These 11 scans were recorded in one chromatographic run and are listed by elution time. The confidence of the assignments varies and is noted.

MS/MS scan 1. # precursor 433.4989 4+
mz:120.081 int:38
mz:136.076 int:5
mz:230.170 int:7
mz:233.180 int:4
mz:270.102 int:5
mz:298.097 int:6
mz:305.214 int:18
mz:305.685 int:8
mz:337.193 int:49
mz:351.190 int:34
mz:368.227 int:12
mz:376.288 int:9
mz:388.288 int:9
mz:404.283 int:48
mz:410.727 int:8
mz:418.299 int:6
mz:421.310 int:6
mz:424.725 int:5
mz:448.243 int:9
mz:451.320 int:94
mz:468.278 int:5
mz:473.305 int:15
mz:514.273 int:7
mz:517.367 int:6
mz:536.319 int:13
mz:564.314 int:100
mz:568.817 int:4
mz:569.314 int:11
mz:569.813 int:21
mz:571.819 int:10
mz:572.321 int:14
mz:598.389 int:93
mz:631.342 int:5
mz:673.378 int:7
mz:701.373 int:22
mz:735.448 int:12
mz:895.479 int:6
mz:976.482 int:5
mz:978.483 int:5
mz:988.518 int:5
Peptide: [TMTpro]-LVHNAAGHLNGPAR
Match probability: 0.60
Not ruled out: other, 0.40
Fragment matches:
mz:120.081 int:38 ?
mz:136.076 int:5 ?
mz:230.170 int:7 ?
mz:233.180 int:4 ?
mz:270.102 int:5 ?
mz:298.097 int:6 ?
mz:305.214 int:18 tag ion
mz:305.685 int:8 ?
mz:337.193 int:49 ?
mz:351.190 int:34 ?
mz:368.227 int:12 ?
mz:376.288 int:9 ?
mz:388.288 int:9 ?
mz:404.283 int:48 ?
mz:410.727 int:8 ?
mz:418.299 int:6 b1+
mz:421.310 int:6 ?
mz:424.725 int:5 ?
mz:448.243 int:9 ?
mz:451.320 int:94 ?
mz:468.278 int:5 ?
mz:473.305 int:15 ?
mz:514.273 int:7 y5+
mz:517.367 int:6 b2+
mz:536.319 int:13 ?
mz:564.314 int:100 ?
mz:568.817 int:4 ?
mz:569.314 int:11 ?
mz:569.813 int:21 ?
mz:571.819 int:10 ?
mz:572.321 int:14 ?
mz:598.389 int:93 ?
mz:631.342 int:5 ?
mz:673.378 int:7 ?
mz:701.373 int:22 ?
mz:735.448 int:12 ?
mz:895.479 int:6 ?
mz:976.482 int:5 ?
mz:978.483 int:5 ?
mz:988.518 int:5 ?

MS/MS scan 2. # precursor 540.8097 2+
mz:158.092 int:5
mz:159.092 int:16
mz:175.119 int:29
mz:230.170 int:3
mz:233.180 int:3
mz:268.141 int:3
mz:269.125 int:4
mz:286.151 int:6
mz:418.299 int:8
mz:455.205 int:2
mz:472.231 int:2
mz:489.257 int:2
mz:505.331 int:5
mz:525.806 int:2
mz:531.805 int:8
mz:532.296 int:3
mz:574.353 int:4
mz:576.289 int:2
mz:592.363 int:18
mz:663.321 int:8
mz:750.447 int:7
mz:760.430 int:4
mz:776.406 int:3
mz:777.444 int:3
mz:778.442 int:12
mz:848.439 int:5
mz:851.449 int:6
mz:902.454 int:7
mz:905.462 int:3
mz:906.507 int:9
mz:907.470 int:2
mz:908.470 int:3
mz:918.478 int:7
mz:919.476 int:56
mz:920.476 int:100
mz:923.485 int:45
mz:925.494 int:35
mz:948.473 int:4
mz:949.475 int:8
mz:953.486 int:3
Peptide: [TMTpro]-LSSGAWR
Match probability: 0.85
Not ruled out: other, 0.15
Precursor mass error: +0.0 ppm
Explained intensity: 26%
Residues whose order the peaks leave open: G4-W6
Fragment matches:
mz:158.092 int:5 y1-NH3+
mz:159.092 int:16 imm. W
mz:175.119 int:29 y1+
mz:230.170 int:3 ?
mz:233.180 int:3 ?
mz:268.141 int:3 ?
mz:269.125 int:4 ?
mz:286.151 int:6 ?
mz:418.299 int:8 b1+
mz:455.205 int:2 ?
mz:472.231 int:2 y4-NH3+
mz:489.257 int:2 y4+
mz:505.331 int:5 b2+
mz:525.806 int:2 ?
mz:531.805 int:8 precursor-H2O++
mz:532.296 int:3 precursor-NH3++
mz:574.353 int:4 b3-H2O+
mz:576.289 int:2 y5+
mz:592.363 int:18 b3+
mz:663.321 int:8 y6+
mz:750.447 int:7 ?
mz:760.430 int:4 ?
mz:776.406 int:3 ?
mz:777.444 int:3 ?
mz:778.442 int:12 ?
mz:848.439 int:5 ?
mz:851.449 int:6 ?
mz:902.454 int:7 ?
mz:905.462 int:3 ?
mz:906.507 int:9 b6+
mz:907.470 int:2 ?
mz:908.470 int:3 ?
mz:918.478 int:7 ?
mz:919.476 int:56 ?
mz:920.476 int:100 ?
mz:923.485 int:45 ?
mz:925.494 int:35 ?
mz:948.473 int:4 ?
mz:949.475 int:8 ?
mz:953.486 int:3 ?

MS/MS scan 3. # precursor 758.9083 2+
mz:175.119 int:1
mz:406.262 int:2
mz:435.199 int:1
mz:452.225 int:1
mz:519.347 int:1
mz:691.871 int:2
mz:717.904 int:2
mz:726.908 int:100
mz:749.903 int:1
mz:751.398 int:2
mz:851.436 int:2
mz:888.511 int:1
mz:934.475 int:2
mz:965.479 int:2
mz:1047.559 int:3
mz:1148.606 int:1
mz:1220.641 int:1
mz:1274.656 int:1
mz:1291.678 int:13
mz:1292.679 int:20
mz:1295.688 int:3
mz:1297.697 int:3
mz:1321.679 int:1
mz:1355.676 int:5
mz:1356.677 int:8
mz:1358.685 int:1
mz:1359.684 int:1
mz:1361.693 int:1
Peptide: [TMTpro]-TLM[Oxidation]AQSIYGGR
Match probability: 0.90
Precursor mass error: -1.3 ppm
Explained intensity: 63%
Residues whose order the peaks leave open: A4-I7, Y8-G10
Fragment matches:
mz:175.119 int:1 y1+
mz:406.262 int:2 b1+
mz:435.199 int:1 y4-NH3+
mz:452.225 int:1 y4+
mz:519.347 int:1 b2+
mz:691.871 int:2 ?
mz:717.904 int:2 ?
mz:726.908 int:100 precursor-CH4SO++
mz:749.903 int:1 precursor-H2O++
mz:751.398 int:2 ?
mz:851.436 int:2 y8+
mz:888.511 int:1 b6-CH4SO+
mz:934.475 int:2 y9-CH4SO+
mz:965.479 int:2 ?
mz:1047.559 int:3 y10-CH4SO+
mz:1148.606 int:1 ?
mz:1220.641 int:1 ?
mz:1274.656 int:1 ?
mz:1291.678 int:13 ?
mz:1292.679 int:20 ?
mz:1295.688 int:3 ?
mz:1297.697 int:3 ?
mz:1321.679 int:1 ?
mz:1355.676 int:5 ?
mz:1356.677 int:8 ?
mz:1358.685 int:1 ?
mz:1359.684 int:1 ?
mz:1361.693 int:1 ?

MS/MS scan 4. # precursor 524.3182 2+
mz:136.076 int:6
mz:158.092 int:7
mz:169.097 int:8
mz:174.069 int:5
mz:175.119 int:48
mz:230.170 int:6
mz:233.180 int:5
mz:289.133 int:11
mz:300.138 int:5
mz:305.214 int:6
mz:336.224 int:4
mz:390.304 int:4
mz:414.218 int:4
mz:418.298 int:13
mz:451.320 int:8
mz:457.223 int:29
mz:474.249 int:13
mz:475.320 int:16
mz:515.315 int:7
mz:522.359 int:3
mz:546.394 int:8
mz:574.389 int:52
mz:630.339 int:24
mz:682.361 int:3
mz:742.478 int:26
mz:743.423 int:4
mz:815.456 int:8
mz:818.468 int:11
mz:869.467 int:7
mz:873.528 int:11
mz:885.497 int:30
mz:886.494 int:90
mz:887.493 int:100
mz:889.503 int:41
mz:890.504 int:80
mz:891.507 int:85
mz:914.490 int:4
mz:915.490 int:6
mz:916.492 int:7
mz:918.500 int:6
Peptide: [TMTpro]-LGVPAMR
Match probability: 0.99
Precursor mass error: -1.2 ppm
Explained intensity: 33%
Residues whose order the peaks leave open: P4-A5
Fragment matches:
mz:136.076 int:6 ?
mz:158.092 int:7 y1-NH3+
mz:169.097 int:8 ?
mz:174.069 int:5 ?
mz:175.119 int:48 y1+
mz:230.170 int:6 ?
mz:233.180 int:5 ?
mz:289.133 int:11 y2-NH3+
mz:300.138 int:5 int(PAM)
mz:305.214 int:6 tag ion
mz:336.224 int:4 ?
mz:390.304 int:4 a1+
mz:414.218 int:4 ?
mz:418.298 int:13 b1+
mz:451.320 int:8 ?
mz:457.223 int:29 y4-NH3+
mz:474.249 int:13 y4+
mz:475.320 int:16 b2+
mz:515.315 int:7 precursor-H2O++
mz:522.359 int:3 ?
mz:546.394 int:8 a3+
mz:574.389 int:52 b3+
mz:630.339 int:24 y6+
mz:682.361 int:3 ?
mz:742.478 int:26 b5+
mz:743.423 int:4 ?
mz:815.456 int:8 ?
mz:818.468 int:11 ?
mz:869.467 int:7 ?
mz:873.528 int:11 ?
mz:885.497 int:30 ?
mz:886.494 int:90 ?
mz:887.493 int:100 ?
mz:889.503 int:41 ?
mz:890.504 int:80 ?
mz:891.507 int:85 ?
mz:914.490 int:4 ?
mz:915.490 int:6 ?
mz:916.492 int:7 ?
mz:918.500 int:6 ?

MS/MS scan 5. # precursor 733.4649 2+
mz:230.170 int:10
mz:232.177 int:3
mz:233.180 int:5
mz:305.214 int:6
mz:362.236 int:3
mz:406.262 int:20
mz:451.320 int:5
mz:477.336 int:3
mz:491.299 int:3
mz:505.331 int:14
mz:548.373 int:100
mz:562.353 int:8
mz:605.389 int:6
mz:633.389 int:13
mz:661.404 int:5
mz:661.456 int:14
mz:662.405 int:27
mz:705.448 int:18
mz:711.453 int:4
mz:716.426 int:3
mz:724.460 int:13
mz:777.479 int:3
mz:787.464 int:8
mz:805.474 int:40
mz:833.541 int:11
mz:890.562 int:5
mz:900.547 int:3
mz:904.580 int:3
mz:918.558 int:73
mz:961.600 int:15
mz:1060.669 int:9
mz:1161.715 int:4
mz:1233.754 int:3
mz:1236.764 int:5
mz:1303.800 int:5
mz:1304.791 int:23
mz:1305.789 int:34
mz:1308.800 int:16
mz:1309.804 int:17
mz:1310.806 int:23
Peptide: [TMTpro]-TVGATALPK[TMTpro]
Match probability: 0.99
Precursor mass error: -0.6 ppm
Explained intensity: 63%
Residues whose order the peaks leave open: T5-A6
Fragment matches:
mz:230.170 int:10 ?
mz:232.177 int:3 ?
mz:233.180 int:5 ?
mz:305.214 int:6 tag ion
mz:362.236 int:3 ?
mz:406.262 int:20 b1+
mz:451.320 int:5 y1+
mz:477.336 int:3 a2+
mz:491.299 int:3 ?
mz:505.331 int:14 b2+
mz:548.373 int:100 y2+
mz:562.353 int:8 b3+
mz:605.389 int:6 ?
mz:633.389 int:13 b4+
mz:661.404 int:5 ?
mz:661.456 int:14 y3+
mz:662.405 int:27 ?
mz:705.448 int:18 ?
mz:711.453 int:4 ?
mz:716.426 int:3 b5-H2O+
mz:724.460 int:13 precursor-H2O++
mz:777.479 int:3 a6+
mz:787.464 int:8 b6-H2O+
mz:805.474 int:40 b6+
mz:833.541 int:11 y5+
mz:890.562 int:5 a7+
mz:900.547 int:3 b7-H2O+
mz:904.580 int:3 y6+
mz:918.558 int:73 b7+
mz:961.600 int:15 y7+
mz:1060.669 int:9 y8+
mz:1161.715 int:4 ?
mz:1233.754 int:3 ?
mz:1236.764 int:5 ?
mz:1303.800 int:5 ?
mz:1304.791 int:23 ?
mz:1305.789 int:34 ?
mz:1308.800 int:16 ?
mz:1309.804 int:17 ?
mz:1310.806 int:23 ?

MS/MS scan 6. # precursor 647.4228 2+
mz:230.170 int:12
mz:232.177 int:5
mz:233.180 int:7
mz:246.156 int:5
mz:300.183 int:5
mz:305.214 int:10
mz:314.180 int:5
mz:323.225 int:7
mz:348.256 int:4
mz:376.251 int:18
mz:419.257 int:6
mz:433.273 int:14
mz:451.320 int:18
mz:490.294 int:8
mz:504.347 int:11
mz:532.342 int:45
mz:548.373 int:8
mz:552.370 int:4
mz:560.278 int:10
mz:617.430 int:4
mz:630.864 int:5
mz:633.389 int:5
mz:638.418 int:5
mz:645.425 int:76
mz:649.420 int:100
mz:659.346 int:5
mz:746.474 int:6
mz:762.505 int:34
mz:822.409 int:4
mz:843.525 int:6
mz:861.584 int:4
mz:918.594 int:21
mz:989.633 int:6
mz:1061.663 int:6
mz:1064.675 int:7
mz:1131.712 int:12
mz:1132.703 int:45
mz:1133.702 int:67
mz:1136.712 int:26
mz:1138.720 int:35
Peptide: [TMTpro]-AGVLPTK[TMTpro]
Match probability: 0.98
Precursor mass error: -0.2 ppm
Explained intensity: 54%
Residues whose order the peaks leave open: none
Fragment matches:
mz:230.170 int:12 ?
mz:232.177 int:5 ?
mz:233.180 int:7 ?
mz:246.156 int:5 ?
mz:300.183 int:5 ?
mz:305.214 int:10 tag ion
mz:314.180 int:5 ?
mz:323.225 int:7 ?
mz:348.256 int:4 a1+
mz:376.251 int:18 b1+
mz:419.257 int:6 ?
mz:433.273 int:14 b2+
mz:451.320 int:18 y1+
mz:490.294 int:8 ?
mz:504.347 int:11 a3+
mz:532.342 int:45 b3+
mz:548.373 int:8 ?
mz:552.370 int:4 y2+
mz:560.278 int:10 ?
mz:617.430 int:4 a4+
mz:630.864 int:5 ?
mz:633.389 int:5 ?
mz:638.418 int:5 precursor-H2O++
mz:645.425 int:76 b4+
mz:649.420 int:100 y3+
mz:659.346 int:5 ?
mz:746.474 int:6 ?
mz:762.505 int:34 y4+
mz:822.409 int:4 ?
mz:843.525 int:6 b6+
mz:861.584 int:4 ?
mz:918.594 int:21 y6+
mz:989.633 int:6 ?
mz:1061.663 int:6 ?
mz:1064.675 int:7 ?
mz:1131.712 int:12 ?
mz:1132.703 int:45 ?
mz:1133.702 int:67 ?
mz:1136.712 int:26 ?
mz:1138.720 int:35 ?

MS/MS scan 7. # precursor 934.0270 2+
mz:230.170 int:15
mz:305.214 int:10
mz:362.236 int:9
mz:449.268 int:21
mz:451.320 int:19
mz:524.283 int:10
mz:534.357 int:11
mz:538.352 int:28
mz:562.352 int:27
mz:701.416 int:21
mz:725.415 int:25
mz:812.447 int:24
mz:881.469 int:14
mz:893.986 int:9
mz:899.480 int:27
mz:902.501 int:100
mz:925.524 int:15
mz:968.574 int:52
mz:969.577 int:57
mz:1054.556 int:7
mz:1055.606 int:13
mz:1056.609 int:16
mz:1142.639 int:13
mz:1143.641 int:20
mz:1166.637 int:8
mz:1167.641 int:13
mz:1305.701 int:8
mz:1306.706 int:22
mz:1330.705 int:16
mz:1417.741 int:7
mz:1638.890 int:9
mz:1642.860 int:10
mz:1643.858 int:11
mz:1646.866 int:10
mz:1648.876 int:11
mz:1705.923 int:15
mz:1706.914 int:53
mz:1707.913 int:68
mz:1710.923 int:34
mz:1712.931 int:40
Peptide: [TMTpro]-GSIYSSPGLYSK[TMTpro]
Match probability: 0.99
Precursor mass error: +0.6 ppm
Explained intensity: 45%
Residues whose order the peaks leave open: P7-L9
Fragment matches:
mz:230.170 int:15 ?
mz:305.214 int:10 tag ion
mz:362.236 int:9 b1+
mz:449.268 int:21 b2+
mz:451.320 int:19 y1+
mz:524.283 int:10 ?
mz:534.357 int:11 a3+
mz:538.352 int:28 y2+
mz:562.352 int:27 b3+
mz:701.416 int:21 y3+
mz:725.415 int:25 b4+
mz:812.447 int:24 b5+
mz:881.469 int:14 b6-H2O+
mz:893.986 int:9 ?
mz:899.480 int:27 b6+
mz:902.501 int:100 ?
mz:925.524 int:15 ?
mz:968.574 int:52 y6+
mz:969.577 int:57 y6+ isotope
mz:1054.556 int:7 ?
mz:1055.606 int:13 y7+
mz:1056.609 int:16 y7+ isotope
mz:1142.639 int:13 y8+
mz:1143.641 int:20 ?
mz:1166.637 int:8 b9+
mz:1167.641 int:13 ?
mz:1305.701 int:8 y9+
mz:1306.706 int:22 ?
mz:1330.705 int:16 ?
mz:1417.741 int:7 ?
mz:1638.890 int:9 ?
mz:1642.860 int:10 ?
mz:1643.858 int:11 ?
mz:1646.866 int:10 ?
mz:1648.876 int:11 ?
mz:1705.923 int:15 ?
mz:1706.914 int:53 ?
mz:1707.913 int:68 ?
mz:1710.923 int:34 ?
mz:1712.931 int:40 ?

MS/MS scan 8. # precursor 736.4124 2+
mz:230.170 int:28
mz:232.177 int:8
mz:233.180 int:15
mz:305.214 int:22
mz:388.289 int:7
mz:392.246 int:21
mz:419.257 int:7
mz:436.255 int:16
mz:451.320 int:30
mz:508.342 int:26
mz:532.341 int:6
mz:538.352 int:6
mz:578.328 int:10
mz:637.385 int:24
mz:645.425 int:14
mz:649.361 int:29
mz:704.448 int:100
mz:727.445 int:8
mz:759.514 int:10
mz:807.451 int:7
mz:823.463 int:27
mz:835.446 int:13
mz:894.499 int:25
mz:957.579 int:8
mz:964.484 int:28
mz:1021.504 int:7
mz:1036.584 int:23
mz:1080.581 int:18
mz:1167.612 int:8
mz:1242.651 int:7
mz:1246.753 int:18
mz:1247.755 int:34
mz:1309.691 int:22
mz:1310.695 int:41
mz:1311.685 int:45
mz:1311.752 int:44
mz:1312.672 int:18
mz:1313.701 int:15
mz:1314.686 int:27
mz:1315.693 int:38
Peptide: [TMTpro]-SWAWEGK[TMTpro]
Match probability: 0.99
Precursor mass error: -0.9 ppm
Explained intensity: 33%
Residues whose order the peaks leave open: none
Fragment matches:
mz:230.170 int:28 ?
mz:232.177 int:8 ?
mz:233.180 int:15 ?
mz:305.214 int:22 tag ion
mz:388.289 int:7 ?
mz:392.246 int:21 b1+
mz:419.257 int:7 ?
mz:436.255 int:16 ?
mz:451.320 int:30 y1+
mz:508.342 int:26 y2+
mz:532.341 int:6 ?
mz:538.352 int:6 ?
mz:578.328 int:10 b2+
mz:637.385 int:24 y3+
mz:645.425 int:14 ?
mz:649.361 int:29 b3+
mz:704.448 int:100 ?
mz:727.445 int:8 ?
mz:759.514 int:10 ?
mz:807.451 int:7 a4+
mz:823.463 int:27 y4+
mz:835.446 int:13 b4+
mz:894.499 int:25 y5+
mz:957.579 int:8 ?
mz:964.484 int:28 b5+
mz:1021.504 int:7 b6+
mz:1036.584 int:23 ?
mz:1080.581 int:18 y6+
mz:1167.612 int:8 ?
mz:1242.651 int:7 ?
mz:1246.753 int:18 ?
mz:1247.755 int:34 ?
mz:1309.691 int:22 ?
mz:1310.695 int:41 ?
mz:1311.685 int:45 ?
mz:1311.752 int:44 ?
mz:1312.672 int:18 ?
mz:1313.701 int:15 ?
mz:1314.686 int:27 ?
mz:1315.693 int:38 ?

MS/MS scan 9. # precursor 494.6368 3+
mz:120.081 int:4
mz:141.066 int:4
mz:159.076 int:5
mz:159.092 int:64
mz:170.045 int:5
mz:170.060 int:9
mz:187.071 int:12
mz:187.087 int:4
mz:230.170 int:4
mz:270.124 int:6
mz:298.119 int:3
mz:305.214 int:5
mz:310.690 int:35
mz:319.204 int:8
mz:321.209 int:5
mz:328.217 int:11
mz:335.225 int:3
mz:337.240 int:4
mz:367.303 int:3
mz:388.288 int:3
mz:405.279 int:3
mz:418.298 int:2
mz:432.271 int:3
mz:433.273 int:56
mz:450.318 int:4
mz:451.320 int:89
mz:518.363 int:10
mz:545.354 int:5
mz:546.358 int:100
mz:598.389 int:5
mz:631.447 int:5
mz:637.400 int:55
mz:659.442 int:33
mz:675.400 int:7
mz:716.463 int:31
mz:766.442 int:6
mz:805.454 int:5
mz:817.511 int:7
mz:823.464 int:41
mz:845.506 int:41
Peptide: [TMTpro]-QLIGEWK[TMTpro]
Match probability: 0.99
Precursor mass error: -0.9 ppm
Explained intensity: 87%
Residues whose order the peaks leave open: none
Fragment matches:
mz:120.081 int:4 ?
mz:141.066 int:4 ?
mz:159.076 int:5 int(GE-CO)
mz:159.092 int:64 imm. W
mz:170.045 int:5 ?
mz:170.060 int:9 ?
mz:187.071 int:12 int(GE)
mz:187.087 int:4 ?
mz:230.170 int:4 ?
mz:270.124 int:6 ?
mz:298.119 int:3 ?
mz:305.214 int:5 tag ion
mz:310.690 int:35 y2-NH3++
mz:319.204 int:8 y2++
mz:321.209 int:5 ?
mz:328.217 int:11 ?
mz:335.225 int:3 ?
mz:337.240 int:4 ?
mz:367.303 int:3 ?
mz:388.288 int:3 ?
mz:405.279 int:3 a1+
mz:418.298 int:2 ?
mz:432.271 int:3 ?
mz:433.273 int:56 b1+
mz:450.318 int:4 ?
mz:451.320 int:89 y1+
mz:518.363 int:10 a2+
mz:545.354 int:5 ?
mz:546.358 int:100 b2+
mz:598.389 int:5 ?
mz:631.447 int:5 a3+
mz:637.400 int:55 y2+
mz:659.442 int:33 b3+
mz:675.400 int:7 ?
mz:716.463 int:31 b4+
mz:766.442 int:6 y3+
mz:805.454 int:5 y4-H2O+
mz:817.511 int:7 a5+
mz:823.464 int:41 y4+
mz:845.506 int:41 b5+

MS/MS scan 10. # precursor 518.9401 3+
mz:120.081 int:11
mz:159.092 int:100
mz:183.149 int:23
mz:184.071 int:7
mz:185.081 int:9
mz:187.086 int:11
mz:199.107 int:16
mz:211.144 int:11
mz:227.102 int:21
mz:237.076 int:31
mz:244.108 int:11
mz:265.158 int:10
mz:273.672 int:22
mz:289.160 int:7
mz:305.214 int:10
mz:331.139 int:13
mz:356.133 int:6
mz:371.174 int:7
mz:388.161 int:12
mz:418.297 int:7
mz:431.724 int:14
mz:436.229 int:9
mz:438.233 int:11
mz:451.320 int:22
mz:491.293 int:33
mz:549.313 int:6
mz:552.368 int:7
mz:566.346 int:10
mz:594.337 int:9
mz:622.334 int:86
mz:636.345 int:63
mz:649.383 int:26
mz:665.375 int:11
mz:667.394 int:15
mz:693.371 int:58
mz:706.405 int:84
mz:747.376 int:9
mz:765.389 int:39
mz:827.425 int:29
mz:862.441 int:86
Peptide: [TMTpro]-WMAPESINFR
Match probability: 0.99
Precursor mass error: -0.0 ppm
Explained intensity: 60%
Residues whose order the peaks leave open: N8-R10
Fragment matches:
mz:120.081 int:11 imm. F
mz:159.092 int:100 imm. W
mz:183.149 int:23 ?
mz:184.071 int:7 ?
mz:185.081 int:9 ?
mz:187.086 int:11 ?
mz:199.107 int:16 int(PE-CO)
mz:211.144 int:11 ?
mz:227.102 int:21 int(PE)
mz:237.076 int:31 ?
mz:244.108 int:11 ?
mz:265.158 int:10 ?
mz:273.672 int:22 ?
mz:289.160 int:7 ?
mz:305.214 int:10 tag ion
mz:331.139 int:13 ?
mz:356.133 int:6 ?
mz:371.174 int:7 ?
mz:388.161 int:12 ?
mz:418.297 int:7 ?
mz:431.724 int:14 y7++
mz:436.229 int:9 y3+
mz:438.233 int:11 ?
mz:451.320 int:22 ?
mz:491.293 int:33 b1+
mz:549.313 int:6 y4+
mz:552.368 int:7 ?
mz:566.346 int:10 ?
mz:594.337 int:9 a2+
mz:622.334 int:86 b2+
mz:636.345 int:63 y5+
mz:649.383 int:26 ?
mz:665.375 int:11 a3+
mz:667.394 int:15 ?
mz:693.371 int:58 b3+
mz:706.405 int:84 ?
mz:747.376 int:9 y6-H2O+
mz:765.389 int:39 y6+
mz:827.425 int:29 ?
mz:862.441 int:86 y7+

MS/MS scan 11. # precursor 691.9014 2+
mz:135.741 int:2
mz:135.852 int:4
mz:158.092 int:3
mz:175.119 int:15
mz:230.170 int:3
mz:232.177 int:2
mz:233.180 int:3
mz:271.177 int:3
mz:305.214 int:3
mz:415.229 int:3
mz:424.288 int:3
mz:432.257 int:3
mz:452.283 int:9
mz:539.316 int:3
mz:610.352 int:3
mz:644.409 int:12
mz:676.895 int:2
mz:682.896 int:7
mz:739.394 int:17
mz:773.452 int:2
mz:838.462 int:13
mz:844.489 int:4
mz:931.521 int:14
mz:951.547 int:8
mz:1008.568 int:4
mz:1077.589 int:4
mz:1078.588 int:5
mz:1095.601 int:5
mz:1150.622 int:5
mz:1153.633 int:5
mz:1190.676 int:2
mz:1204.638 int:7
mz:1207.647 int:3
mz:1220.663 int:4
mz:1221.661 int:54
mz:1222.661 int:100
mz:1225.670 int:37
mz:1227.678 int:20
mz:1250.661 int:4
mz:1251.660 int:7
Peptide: [TMTpro]-FSAEVLGSLR
Match probability: 0.99
Precursor mass error: -0.5 ppm
Explained intensity: 35%
Residues whose order the peaks leave open: none
Fragment matches:
mz:135.741 int:2 ?
mz:135.852 int:4 ?
mz:158.092 int:3 y1-NH3+
mz:175.119 int:15 y1+
mz:230.170 int:3 ?
mz:232.177 int:2 ?
mz:233.180 int:3 ?
mz:271.177 int:3 y2-NH3+
mz:305.214 int:3 tag ion
mz:415.229 int:3 y4-NH3+
mz:424.288 int:3 a1+
mz:432.257 int:3 y4+
mz:452.283 int:9 b1+
mz:539.316 int:3 b2+
mz:610.352 int:3 b3+
mz:644.409 int:12 y6+
mz:676.895 int:2 ?
mz:682.896 int:7 precursor-H2O++
mz:739.394 int:17 b4+
mz:773.452 int:2 y7+
mz:838.462 int:13 b5+
mz:844.489 int:4 y8+
mz:931.521 int:14 y9+
mz:951.547 int:8 b6+
mz:1008.568 int:4 b7+
mz:1077.589 int:4 b8-H2O+
mz:1078.588 int:5 ?
mz:1095.601 int:5 b8+
mz:1150.622 int:5 ?
mz:1153.633 int:5 ?
mz:1190.676 int:2 b9-H2O+
mz:1204.638 int:7 ?
mz:1207.647 int:3 ?
mz:1220.663 int:4 ?
mz:1221.661 int:54 ?
mz:1222.661 int:100 ?
mz:1225.670 int:37 ?
mz:1227.678 int:20 ?
mz:1250.661 int:4 ?
mz:1251.660 int:7 ?

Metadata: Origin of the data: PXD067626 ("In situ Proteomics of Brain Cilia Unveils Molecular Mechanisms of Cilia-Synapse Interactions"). The sample material stems from Mus musculus. For digestion, trypsin was used. Peptide fragmentation: HCD.